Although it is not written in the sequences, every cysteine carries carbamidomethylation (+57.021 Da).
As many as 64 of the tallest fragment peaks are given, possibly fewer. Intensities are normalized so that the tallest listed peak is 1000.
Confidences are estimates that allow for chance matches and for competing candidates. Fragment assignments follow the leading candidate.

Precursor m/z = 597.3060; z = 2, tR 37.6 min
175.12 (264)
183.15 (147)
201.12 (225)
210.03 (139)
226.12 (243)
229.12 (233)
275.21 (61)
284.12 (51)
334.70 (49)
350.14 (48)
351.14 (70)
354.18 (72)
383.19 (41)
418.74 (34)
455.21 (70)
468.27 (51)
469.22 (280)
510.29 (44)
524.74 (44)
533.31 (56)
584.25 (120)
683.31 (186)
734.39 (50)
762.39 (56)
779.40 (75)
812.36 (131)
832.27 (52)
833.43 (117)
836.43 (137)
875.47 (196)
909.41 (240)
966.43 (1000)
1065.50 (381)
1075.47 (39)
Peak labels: 175.12 (y1) | 201.12 (int EV-28) | 229.12 (int EV) | 284.12 (int GPE) | 383.19 (int VGPE) | 455.21 (y7(2+)) | 469.22 (y3) | 524.74 (y9-17(2+)) | 584.25 (y4) | 683.31 (y5) | 812.36 (y6) | 909.41 (y7) | 966.43 (y8) | 1065.50 (y9)
Best match: KVGPEVDMYR (prob. 99%)
Modifications: none | Calculated monoisotopic mass: 1192.5910 Da | Precursor error: +5.4 ppm | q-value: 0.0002 | Observed mass: 1192.597 Da

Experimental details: Material from Salmo salar was analysed. Sample conditions: material: blood plasma. Peptides were generated by digestion with trypsin. Spectrometer: Q Exactive.